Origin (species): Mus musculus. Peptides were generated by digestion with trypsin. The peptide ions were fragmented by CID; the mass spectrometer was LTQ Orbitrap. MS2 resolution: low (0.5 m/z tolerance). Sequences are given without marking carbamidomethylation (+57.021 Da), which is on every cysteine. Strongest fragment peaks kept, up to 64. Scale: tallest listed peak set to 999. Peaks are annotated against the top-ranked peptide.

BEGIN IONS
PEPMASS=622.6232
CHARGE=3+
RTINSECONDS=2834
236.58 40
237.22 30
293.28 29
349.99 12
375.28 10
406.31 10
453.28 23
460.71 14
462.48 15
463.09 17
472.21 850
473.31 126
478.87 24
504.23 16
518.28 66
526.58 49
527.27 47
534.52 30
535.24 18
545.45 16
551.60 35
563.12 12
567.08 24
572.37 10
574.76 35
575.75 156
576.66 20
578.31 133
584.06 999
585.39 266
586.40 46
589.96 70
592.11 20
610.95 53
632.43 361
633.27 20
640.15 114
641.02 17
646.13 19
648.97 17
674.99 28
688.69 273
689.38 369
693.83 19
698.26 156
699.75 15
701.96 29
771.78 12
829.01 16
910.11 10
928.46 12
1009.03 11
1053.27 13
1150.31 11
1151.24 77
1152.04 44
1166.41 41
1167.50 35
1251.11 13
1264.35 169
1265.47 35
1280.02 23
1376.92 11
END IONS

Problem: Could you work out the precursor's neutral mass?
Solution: It comes to 1864.848 Da, via (m/z − 1.00728) × 3.

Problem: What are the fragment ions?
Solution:
ion	m/z
y4	472.21
b11-H2O++	632.43
b12-H2O++	688.69
y5	585.39
b11-NH3	1264.35
b10-H2O++	575.75
y6 or b12++	698.26
y4 M+1	473.31
b10-NH3	1151.24
y5 M+1	586.40
b10-NH3 M+1	1152.04
y4++	236.58
b11-NH3 M+1	1265.47
y5++	293.28
y12++	701.96
b11-H3PO4++	592.11

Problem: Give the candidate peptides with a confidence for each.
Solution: QPAS[Phospho]LHGS[Phospho]TELLPLSR 90%; else QPAS[Phospho]LHGST[Phospho]ELLPLSR 5%
The doubt is over which residue is modified.